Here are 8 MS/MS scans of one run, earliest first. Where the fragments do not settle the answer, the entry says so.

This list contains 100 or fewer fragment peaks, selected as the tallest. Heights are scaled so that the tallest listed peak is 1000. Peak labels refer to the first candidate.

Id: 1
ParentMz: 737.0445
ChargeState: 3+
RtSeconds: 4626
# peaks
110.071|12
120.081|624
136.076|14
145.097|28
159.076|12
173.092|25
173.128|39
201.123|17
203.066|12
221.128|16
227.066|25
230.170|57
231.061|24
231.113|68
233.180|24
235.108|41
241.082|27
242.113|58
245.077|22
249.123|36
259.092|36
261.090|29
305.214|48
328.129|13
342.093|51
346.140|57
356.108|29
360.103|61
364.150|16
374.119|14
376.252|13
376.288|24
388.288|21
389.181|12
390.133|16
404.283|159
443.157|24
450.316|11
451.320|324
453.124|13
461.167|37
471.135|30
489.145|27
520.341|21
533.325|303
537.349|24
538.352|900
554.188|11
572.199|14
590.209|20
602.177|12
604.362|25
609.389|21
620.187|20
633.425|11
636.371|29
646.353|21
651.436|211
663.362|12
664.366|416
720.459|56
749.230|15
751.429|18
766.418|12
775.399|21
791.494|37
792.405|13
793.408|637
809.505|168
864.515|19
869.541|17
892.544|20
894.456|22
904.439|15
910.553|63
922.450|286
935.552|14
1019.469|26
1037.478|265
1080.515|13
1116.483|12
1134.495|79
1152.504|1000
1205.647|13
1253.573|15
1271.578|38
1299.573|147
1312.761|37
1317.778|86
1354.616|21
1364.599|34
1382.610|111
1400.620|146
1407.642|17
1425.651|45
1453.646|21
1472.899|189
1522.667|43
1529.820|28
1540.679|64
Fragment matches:
451.32  y1
538.35  y2
651.44  y3
809.51  y5
910.55  y6
404.28  b1
533.33  b2
664.37  b3
793.41  b4
922.45  b5
1037.48  b6
1152.50  b7
1299.57  b8
1400.62  b9
520.34  y2-H2O
633.43  y3-H2O
720.46  y4-H2O
791.49  y5-H2O
892.54  y6-H2O
646.35  b3-H2O
775.40  b4-H2O
904.44  b5-H2O
1019.47  b6-H2O
1134.50  b7-H2O
1382.61  b9-H2O
1453.65  b10-H2O
1540.68  b11-H2O
376.29  a1
636.37  a3
894.46  a5
1271.58  a8
145.10  internal TA-CO
159.08  internal AS
173.09  internal TA
173.13  internal SL-CO
201.12  internal SL
203.07  internal DD-CO
221.13  internal FT-CO
227.07  internal ED-H2O
231.06  internal DD
231.11  internal FT-H2O
241.08  internal EE-H2O
245.08  internal ED
249.12  internal FT
259.09  internal EE
261.09  internal EM
342.09  internal EDD-H2O
346.14  internal DFT-H2O
356.11  internal EED-H2O
360.10  internal EDD
364.15  internal DFT
374.12  internal EED
390.13  internal EME
489.15  internal EEDD
120.08  imm(F)
305.21  cleaved tag
Assignment: (+304.21)-VEMEEDDFTASLSK(+304.21)
Estimated confidence: secure, 99%

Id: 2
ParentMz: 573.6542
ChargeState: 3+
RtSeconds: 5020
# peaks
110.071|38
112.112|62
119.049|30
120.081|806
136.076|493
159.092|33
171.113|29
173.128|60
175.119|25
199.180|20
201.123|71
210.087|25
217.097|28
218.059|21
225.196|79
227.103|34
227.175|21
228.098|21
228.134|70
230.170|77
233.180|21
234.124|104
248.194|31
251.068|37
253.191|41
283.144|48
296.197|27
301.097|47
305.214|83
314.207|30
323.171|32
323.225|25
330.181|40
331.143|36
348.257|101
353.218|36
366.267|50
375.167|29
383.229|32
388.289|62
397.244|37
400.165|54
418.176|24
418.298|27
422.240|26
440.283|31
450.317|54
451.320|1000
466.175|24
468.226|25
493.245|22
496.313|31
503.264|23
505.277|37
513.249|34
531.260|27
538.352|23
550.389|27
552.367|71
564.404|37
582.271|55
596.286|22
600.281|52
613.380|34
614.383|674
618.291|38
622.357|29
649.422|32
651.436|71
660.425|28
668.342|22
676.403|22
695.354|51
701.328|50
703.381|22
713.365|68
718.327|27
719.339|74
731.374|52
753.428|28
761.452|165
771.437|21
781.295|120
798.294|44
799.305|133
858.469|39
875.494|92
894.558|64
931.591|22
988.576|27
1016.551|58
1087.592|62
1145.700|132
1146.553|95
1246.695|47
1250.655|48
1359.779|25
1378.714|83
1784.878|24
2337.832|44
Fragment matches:
451.32  y1
614.38  y2
761.45  y3
875.49  y4
988.58  y5
171.11  b2
331.14  b3
531.26  b5
618.29  b6
731.37  b7
858.47  y4-NH3
513.25  b5-H2O
600.28  b6-H2O
713.37  b7-H2O
503.26  a5
703.38  a7
173.13  internal TV-CO
199.18  internal LL-CO
201.12  internal TV
218.06  internal GC(+57.02)
227.18  internal LL
228.13  internal LN
296.20  internal SLL-H2O
314.21  internal SLL
418.18  internal GC(+57.02)TV
120.08  imm(F)
136.08  imm(Y)
305.21  cleaved tag
Assignment: IGC(+57.02)TVSLLNFYK(+304.21)
Estimated confidence: secure, 99%

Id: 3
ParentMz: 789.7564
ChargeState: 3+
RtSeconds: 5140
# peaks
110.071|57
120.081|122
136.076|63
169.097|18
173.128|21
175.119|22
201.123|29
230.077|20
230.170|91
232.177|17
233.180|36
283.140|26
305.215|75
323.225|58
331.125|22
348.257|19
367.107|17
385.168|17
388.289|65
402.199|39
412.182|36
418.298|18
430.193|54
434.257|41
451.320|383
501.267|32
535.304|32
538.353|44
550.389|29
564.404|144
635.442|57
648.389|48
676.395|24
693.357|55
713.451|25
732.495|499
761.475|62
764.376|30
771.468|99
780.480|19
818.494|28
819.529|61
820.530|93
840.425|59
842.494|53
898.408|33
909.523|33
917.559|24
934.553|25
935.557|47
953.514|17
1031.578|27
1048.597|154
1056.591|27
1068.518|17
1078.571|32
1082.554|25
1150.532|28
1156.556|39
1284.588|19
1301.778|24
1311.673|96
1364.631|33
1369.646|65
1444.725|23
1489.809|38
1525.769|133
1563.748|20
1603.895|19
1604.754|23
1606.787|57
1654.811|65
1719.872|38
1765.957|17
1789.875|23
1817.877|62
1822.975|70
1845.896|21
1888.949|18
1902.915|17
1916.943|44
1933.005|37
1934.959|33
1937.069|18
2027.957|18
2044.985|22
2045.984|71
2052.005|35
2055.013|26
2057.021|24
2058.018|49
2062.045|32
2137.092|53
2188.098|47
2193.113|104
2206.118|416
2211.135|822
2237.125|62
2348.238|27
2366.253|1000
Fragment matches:
451.32  y1
550.39  y2
713.45  y3
842.49  y4
1056.59  y6
1606.79  y11
1719.87  y12
434.26  b1
535.30  b2
648.39  b3
761.48  b4
818.49  b5
917.56  b6
1311.67  b9
1525.77  b11
1654.81  b12
1817.88  b13
1916.94  b14
1789.88  a13
1888.95  a14
136.08  imm(Y)
305.22  cleaved tag
Assignment: (+304.21)-ETLLGVQEDVDEYVK(+304.21) and a sodium ion in place of a proton (+21.982 Da), position not fixed by the fragments
Estimated confidence: probable, 90%

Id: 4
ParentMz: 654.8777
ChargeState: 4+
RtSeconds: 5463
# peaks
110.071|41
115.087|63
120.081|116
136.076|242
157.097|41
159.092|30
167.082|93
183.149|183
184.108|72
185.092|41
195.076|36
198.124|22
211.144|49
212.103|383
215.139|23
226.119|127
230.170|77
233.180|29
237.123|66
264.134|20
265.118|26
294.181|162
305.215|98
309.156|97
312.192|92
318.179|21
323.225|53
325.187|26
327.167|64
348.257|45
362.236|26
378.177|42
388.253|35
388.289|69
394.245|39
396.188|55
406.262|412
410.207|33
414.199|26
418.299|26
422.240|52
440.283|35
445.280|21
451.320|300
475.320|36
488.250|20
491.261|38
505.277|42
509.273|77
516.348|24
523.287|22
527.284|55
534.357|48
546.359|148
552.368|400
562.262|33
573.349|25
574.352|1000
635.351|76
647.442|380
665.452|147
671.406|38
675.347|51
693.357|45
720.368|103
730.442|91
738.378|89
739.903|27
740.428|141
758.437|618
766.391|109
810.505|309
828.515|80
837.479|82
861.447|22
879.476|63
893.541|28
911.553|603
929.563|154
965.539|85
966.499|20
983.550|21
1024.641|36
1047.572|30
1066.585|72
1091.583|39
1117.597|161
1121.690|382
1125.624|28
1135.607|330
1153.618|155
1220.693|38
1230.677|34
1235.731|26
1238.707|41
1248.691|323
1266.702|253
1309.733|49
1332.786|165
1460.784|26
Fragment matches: none
Assignment: no peptide assigned

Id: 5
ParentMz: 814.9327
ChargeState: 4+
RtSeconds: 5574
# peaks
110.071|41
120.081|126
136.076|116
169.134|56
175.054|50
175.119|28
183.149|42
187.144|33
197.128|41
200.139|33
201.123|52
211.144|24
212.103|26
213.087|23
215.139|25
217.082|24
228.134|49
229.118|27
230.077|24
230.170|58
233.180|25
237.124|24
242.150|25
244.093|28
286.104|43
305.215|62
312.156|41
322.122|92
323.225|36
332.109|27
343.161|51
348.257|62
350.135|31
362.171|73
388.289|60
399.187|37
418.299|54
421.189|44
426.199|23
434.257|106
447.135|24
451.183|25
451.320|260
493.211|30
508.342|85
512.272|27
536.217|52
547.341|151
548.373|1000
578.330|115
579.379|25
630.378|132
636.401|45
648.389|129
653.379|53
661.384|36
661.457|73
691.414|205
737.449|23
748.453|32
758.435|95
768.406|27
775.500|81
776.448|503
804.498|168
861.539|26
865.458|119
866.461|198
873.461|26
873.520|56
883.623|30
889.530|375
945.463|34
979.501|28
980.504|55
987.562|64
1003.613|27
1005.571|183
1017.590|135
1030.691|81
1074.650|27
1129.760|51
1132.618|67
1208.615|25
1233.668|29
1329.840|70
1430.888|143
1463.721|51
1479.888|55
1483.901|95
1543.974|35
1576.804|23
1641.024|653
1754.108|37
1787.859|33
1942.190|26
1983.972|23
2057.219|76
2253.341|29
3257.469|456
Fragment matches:
451.32  y1
548.37  y2
661.46  y3
775.50  y4
1003.61  y6
1074.65  y7
434.26  b1
547.34  b2
648.39  b3
776.45  b4
889.53  b5
1017.59  b6
1132.62  b7
1233.67  b8
1463.72  b10
1576.80  b11
630.38  b3-H2O
758.44  b4-H2O
1787.86  b13-H2O
748.45  a4
861.54  a5
332.11  internal DTN(+0.98)
343.16  internal DIN
350.14  internal YAD
447.14  internal DTN(+0.98)D
451.18  internal TYAD
136.08  imm(Y)
305.22  cleaved tag
Assignment: (+304.21)-EITQIQDTN(+0.98)DINDITYADLNLPK(+304.21)
Estimated confidence: probable, 95%

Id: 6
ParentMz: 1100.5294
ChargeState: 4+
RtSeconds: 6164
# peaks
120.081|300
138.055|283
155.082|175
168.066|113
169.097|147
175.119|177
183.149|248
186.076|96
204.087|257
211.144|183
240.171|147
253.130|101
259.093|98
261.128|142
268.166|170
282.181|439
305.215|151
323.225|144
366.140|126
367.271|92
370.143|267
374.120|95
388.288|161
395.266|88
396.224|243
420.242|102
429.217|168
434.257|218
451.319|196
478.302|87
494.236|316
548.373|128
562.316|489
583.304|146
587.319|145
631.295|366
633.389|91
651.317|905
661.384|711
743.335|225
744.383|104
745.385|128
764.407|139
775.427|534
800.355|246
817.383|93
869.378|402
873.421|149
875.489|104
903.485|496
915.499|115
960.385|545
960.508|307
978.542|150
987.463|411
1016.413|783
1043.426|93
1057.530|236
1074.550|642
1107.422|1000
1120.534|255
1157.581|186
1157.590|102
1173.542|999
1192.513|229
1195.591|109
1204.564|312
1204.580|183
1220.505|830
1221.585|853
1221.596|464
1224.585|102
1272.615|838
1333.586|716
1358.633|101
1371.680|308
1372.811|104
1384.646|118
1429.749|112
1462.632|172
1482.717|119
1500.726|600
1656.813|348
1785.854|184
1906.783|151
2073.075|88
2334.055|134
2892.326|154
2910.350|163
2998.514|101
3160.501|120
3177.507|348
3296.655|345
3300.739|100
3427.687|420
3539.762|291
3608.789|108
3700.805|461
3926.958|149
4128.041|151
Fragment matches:
175.12  y1
494.24  y4
631.30  y5
744.38  y6
873.42  y7
987.46  y8
1173.54  y9
1272.62  y10
1371.68  y11
1500.73  y12
1656.81  y14
1785.85  y15
434.26  b1
562.32  b2
661.38  b3
775.43  b4
903.49  b5
960.51  b6
1074.55  b7
1221.59  b8
1482.72  y12-H2O
2892.33  y25-NH3
1057.53  b7-NH3
1157.59  b8-CH4SO
1204.56  b8-NH3
1358.63  b10-NH3
633.39  a3
875.49  a5
268.17  internal PGI
396.22  internal PGIQ
120.08  imm(F)
305.22  cleaved tag
745.39  y6 13C
Assignment: (+304.21)-EQVNQGNM(+15.99)PGIQSTFLAMDTEEGVEVVWNELHFGDR via the M+2 peak
Estimated confidence: probable, 95%

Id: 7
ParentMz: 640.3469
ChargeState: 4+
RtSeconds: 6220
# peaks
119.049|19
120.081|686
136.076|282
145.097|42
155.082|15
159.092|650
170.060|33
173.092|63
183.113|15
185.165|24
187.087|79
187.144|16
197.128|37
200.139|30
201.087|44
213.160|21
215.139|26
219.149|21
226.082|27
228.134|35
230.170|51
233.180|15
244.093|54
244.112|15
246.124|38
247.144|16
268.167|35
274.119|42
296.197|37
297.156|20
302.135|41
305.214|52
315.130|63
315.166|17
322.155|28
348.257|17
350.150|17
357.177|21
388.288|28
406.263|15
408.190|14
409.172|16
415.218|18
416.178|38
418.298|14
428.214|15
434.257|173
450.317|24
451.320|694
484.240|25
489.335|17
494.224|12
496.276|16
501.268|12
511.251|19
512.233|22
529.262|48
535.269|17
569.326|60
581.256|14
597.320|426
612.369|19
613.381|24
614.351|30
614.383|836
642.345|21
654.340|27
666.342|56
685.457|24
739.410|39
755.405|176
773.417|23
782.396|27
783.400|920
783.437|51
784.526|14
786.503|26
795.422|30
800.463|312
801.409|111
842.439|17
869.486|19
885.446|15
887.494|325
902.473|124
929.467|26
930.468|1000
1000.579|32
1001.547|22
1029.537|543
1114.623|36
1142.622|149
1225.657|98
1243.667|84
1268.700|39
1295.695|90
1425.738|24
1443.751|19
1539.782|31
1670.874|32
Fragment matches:
451.32  y1
614.38  y2
800.46  y3
887.49  y4
1000.58  y5
1114.62  y6
434.26  b1
597.32  b2
783.40  b3
930.47  b4
1029.54  b5
1142.62  b6
1243.67  b7
1443.75  b9
1670.87  b11
783.44  y3-NH3
869.49  y4-H2O
1225.66  b7-H2O
1425.74  b9-H2O
1539.78  b10-H2O
406.26  a1
569.33  a2
755.41  a3
902.47  a4
1001.55  a5
145.10  internal TA-CO
155.08  internal TA-H2O
173.09  internal TA
185.17  internal VL-CO
187.14  internal LT-CO
197.13  internal LT-H2O
200.14  internal NL-CO
201.09  internal AE
213.16  internal VL
215.14  internal LT
219.15  internal FV-CO
226.08  internal EN-H2O
228.13  internal NL
244.09  internal EN
246.12  internal SW-CO
247.14  internal FV
274.12  internal SW
297.16  internal NLS-H2O
302.14  internal TAE
315.13  internal AEN
315.17  internal NLS
322.16  internal YW-CO
350.15  internal YW
357.18  internal ENL
415.22  internal LTAE
416.18  internal TAEN
428.21  internal AENL
120.08  imm(F)
136.08  imm(Y)
159.09  imm(W)
305.21  cleaved tag
Assignment: (+304.21)-EYWFVLTAENLSWYK(+304.21) via the M+1 peak
Estimated confidence: secure, 99%

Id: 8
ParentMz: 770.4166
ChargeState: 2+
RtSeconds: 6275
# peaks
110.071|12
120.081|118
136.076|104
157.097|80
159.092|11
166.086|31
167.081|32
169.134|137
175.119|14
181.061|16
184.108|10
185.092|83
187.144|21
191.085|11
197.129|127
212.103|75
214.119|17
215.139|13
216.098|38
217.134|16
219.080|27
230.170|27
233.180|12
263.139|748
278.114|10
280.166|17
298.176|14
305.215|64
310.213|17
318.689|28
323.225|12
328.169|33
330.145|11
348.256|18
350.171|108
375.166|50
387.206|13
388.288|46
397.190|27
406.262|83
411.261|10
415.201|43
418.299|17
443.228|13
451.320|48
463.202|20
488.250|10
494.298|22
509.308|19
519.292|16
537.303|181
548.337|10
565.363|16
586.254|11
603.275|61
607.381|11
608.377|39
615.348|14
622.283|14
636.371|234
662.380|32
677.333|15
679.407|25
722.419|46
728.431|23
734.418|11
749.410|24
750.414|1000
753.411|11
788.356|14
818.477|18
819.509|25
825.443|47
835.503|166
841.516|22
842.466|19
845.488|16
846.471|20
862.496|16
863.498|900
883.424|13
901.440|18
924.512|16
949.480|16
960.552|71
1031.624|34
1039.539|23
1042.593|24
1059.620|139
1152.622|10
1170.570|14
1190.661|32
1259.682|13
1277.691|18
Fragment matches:
166.09  y1
263.14  y2
350.17  y3
677.33  y6
406.26  b1
537.30  b2
636.37  b3
750.41  b4
863.50  b5
960.55  b6
1059.62  b7
1190.66  b8
1277.69  b9
463.20  y4-H2O
519.29  b2-H2O
845.49  b5-H2O
846.47  b5-NH3
1042.59  b7-NH3
1259.68  b9-H2O
509.31  a2
608.38  a3
722.42  a4
835.50  a5
1031.62  a7
157.10  internal SP-CO
167.08  internal SP-H2O
169.13  internal PV-CO
185.09  internal SP
191.09  internal MS-CO
197.13  internal PV
214.12  internal VN
219.08  internal MS
310.21  internal LPV
328.17  internal PVM
415.20  internal PVMS
120.08  imm(F)
305.22  cleaved tag
Assignment: (+304.21)-TMVNLPVMSPF
Estimated confidence: secure, 99%

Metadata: The origin of the sample is Rattus norvegicus. Recorded for this sample: material: hippocampus; time: young adult (8 weeks old at start); tmt mix: ethanol gavage and water gavage rats; fraction: 16. Proteins were proteolysed with trypsin. The spectra were recorded on Q Exactive HF.